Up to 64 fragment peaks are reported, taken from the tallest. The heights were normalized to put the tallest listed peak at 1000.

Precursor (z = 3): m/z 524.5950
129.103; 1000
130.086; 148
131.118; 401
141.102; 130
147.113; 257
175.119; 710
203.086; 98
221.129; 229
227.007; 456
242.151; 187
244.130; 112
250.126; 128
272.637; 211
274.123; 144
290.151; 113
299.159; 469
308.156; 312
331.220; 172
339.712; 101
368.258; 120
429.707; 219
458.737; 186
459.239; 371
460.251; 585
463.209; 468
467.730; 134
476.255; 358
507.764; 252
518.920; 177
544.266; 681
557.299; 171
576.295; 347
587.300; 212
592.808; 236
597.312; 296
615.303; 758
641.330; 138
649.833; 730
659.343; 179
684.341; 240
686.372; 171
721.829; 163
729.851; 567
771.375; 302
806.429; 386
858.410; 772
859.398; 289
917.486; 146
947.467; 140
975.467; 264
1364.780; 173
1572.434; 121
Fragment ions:
| m/z | ion |
|---|---|
| 175.119 | y1+ +R |
| 460.251 | y4+ +GLD |
| 597.312 | y5+ +H |
| 299.159 | y5++ |
| 684.341 | y6+ +S |
| 771.375 | y7+ +S |
| 858.410 | y8+ +S |
| 429.707 | y8++ |
| 544.266 | b4+ |
| 272.637 | b4++ |
| 615.303 | b5+ +A |
| 308.156 | b5++ |
| 975.467 | b9+ |
| 518.920 | precursor-NH3+++ |
Top hit: RIC[Carbamidomethyl]NAVSSSHGLDR
Confidence in the match: high
Mods: carbamidomethylation on C3 | Molecular formula: C62H106N24O22S | Calculated mass: 1570.7634 Da | Error: -0.2 ppm | Bond coverage: 8 of 13 | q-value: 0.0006 | Protein: Histone acetyltransferase KAT6A (KAT6A, Q92794) | Organism: Homo sapiens | Observed mass: 1570.763 Da | Specificity: one end was not made by the enzyme

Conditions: The material is from Homo sapiens. The protease used was trypsin. Mass spectrometer: Orbitrap Exploris 480. Fragmentation method: HCD.